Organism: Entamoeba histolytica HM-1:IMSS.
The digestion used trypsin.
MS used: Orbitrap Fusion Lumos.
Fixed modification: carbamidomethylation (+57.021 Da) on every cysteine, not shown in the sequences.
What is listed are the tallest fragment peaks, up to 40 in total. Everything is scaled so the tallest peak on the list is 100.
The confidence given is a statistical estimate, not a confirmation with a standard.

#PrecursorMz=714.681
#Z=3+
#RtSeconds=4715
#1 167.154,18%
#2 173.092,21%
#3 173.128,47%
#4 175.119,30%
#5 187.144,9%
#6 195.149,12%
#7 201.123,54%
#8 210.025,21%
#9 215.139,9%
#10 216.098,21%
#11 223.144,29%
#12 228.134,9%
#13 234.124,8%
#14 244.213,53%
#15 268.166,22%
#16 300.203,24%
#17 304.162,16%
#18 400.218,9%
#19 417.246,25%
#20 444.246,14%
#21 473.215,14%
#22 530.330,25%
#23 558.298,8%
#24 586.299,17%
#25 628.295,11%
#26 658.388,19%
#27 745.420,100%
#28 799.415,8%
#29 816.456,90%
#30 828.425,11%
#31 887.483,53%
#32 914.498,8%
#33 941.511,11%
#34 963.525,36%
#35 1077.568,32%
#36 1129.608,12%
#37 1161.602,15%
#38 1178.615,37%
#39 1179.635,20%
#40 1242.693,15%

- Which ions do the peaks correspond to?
  175.119 [y1] | 304.162 [y2] | 417.246 [y3] | 530.330 [y4] | 658.388 [y5] | 745.420 [y6] | 816.456 [y7] | 963.525 [y8] | 1077.568 [y9] | 1178.615 [y10] | 173.092 [b2] | 400.218 [b4] | 268.166 [b3-H2O] | 173.128 [VT-CO internal] | 187.144 [TL-CO internal] | 201.123 [VT internal] | 215.139 [TL internal] | 216.098 [TN internal] | 228.134 [LN internal]

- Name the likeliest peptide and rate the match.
  ATLNSAM(ox)CVTNFASQLIER
ID confidence: 0.99

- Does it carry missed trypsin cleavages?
  The peptide contains none.

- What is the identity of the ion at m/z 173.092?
  The ion observed at m/z 173.092 is b2. It represents the first 2 residues (AT), charge 1+.

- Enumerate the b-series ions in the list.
  b2 and b4.